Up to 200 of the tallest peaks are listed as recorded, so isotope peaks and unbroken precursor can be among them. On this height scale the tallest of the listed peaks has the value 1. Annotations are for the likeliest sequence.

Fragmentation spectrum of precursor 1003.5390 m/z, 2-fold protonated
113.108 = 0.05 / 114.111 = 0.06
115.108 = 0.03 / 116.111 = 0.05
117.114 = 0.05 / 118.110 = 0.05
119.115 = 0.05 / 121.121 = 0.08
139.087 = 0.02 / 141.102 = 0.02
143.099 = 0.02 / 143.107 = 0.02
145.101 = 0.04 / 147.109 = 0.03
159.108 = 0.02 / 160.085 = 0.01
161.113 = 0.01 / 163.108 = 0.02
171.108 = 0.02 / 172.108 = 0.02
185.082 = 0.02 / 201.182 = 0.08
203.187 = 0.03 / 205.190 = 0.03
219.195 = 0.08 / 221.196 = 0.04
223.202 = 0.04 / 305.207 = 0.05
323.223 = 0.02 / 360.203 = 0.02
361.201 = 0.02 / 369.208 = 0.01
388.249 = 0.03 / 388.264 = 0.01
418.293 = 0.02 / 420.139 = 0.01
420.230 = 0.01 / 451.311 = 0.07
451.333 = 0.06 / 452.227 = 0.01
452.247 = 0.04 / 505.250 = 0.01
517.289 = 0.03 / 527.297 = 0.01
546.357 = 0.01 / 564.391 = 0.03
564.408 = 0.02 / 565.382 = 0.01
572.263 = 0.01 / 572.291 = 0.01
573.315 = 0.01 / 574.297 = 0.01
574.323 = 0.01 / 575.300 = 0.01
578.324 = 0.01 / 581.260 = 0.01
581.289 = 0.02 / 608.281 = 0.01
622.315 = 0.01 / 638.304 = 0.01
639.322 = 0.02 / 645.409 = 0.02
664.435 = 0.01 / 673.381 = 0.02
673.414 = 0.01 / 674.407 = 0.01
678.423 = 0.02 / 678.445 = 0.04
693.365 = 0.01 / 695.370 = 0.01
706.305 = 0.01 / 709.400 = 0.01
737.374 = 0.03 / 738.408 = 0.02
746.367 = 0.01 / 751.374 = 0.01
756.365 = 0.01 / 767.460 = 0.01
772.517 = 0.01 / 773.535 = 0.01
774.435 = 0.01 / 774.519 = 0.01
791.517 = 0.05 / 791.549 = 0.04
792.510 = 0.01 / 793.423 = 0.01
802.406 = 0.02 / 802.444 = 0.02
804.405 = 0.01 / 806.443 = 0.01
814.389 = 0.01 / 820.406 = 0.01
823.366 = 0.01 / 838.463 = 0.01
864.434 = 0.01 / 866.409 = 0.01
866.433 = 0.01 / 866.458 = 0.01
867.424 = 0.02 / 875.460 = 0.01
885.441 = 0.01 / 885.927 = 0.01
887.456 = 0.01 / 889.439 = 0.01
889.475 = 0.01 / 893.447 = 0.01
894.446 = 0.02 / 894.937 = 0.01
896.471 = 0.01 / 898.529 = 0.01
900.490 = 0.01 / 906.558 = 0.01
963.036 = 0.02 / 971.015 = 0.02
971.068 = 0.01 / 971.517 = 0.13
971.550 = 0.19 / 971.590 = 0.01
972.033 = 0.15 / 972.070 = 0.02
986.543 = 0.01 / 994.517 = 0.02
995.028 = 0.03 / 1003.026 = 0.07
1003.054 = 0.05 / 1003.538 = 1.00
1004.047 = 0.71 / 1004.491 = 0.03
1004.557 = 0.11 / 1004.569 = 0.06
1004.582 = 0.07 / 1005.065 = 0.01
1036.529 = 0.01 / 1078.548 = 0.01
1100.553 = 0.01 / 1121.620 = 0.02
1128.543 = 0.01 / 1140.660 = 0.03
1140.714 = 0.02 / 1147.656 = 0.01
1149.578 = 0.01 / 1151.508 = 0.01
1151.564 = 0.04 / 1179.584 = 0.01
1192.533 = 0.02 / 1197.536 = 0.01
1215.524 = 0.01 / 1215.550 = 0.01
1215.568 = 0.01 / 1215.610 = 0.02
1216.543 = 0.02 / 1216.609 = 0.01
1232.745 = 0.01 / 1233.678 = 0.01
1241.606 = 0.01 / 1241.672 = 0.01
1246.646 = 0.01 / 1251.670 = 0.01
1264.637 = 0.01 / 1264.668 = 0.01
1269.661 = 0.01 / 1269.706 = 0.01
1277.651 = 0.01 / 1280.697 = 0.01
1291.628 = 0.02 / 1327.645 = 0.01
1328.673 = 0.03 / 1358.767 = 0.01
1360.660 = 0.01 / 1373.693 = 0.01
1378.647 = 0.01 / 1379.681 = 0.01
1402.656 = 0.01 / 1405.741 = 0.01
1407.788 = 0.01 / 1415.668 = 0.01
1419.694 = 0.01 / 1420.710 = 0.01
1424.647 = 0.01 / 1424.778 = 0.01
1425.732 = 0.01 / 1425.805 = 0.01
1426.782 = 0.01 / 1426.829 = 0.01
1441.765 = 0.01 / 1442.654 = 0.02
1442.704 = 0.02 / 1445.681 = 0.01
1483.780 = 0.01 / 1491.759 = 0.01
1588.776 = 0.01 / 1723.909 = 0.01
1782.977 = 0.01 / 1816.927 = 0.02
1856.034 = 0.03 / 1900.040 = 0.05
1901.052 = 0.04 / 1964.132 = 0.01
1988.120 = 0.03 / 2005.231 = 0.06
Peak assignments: 451.311 y1 +K[+304.2054]; 564.408 y2 +L; 678.445 y3 +N; 791.517 y4 +I; 906.558 y5 +D; 1140.660 y7 +SF; 1269.706 y8 +E; 1425.805 y10 +GV; 452.247 b1 +[+304.2054]-M[+15.9949]; 581.289 b2 +E; 638.304 b3 +G; 737.374 b4 +V; 866.433 b5 +E; 1215.550 b8 +SFD; 1442.654 b10 +IN; 1251.670 y8-H2O; 1407.788 y10-H2O; 517.289 b2-CH4SO; 673.381 b4-CH4SO; 1036.529 b7-CH4SO; 1197.536 b8-H2O; 1264.637 b9-CH4SO; 1424.647 b10-H2O; 1491.759 b11-CH4SO; 994.517 prec-H2O++; 995.028 prec-NH3++; 1003.538 prec++; 113.108 tag reporter; 114.111 tag reporter; 115.108 tag reporter; 116.111 tag reporter; 117.114 tag reporter; 118.110 tag reporter; 119.115 tag reporter; 121.121 tag reporter; 1004.047 prec++ iso1; 1004.557 prec++ iso2; 1005.065 prec++ iso3
Peptide: [+304.2054]-M[+15.9949]EGVESFDINLK[+304.2054]
Estimated confidence: 0.99
Elemental formula: C74[13C]14H144N20[15N]2O28S
Monoisotopic mass: 2005.0652 Da
Bond coverage: 10 of 11
Measured neutral mass: 2005.063 Da
Stretches of unproven order: S6-F7

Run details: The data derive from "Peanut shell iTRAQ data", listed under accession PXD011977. This one is from Arachis hypogaea. The sample: run type: fraction series; material: shell; extract: high-pH reversed-phase peptide fraction; itraq channels: mixed treatment conditions. The digesting enzyme was trypsin. Recorded on TripleTOF 5600.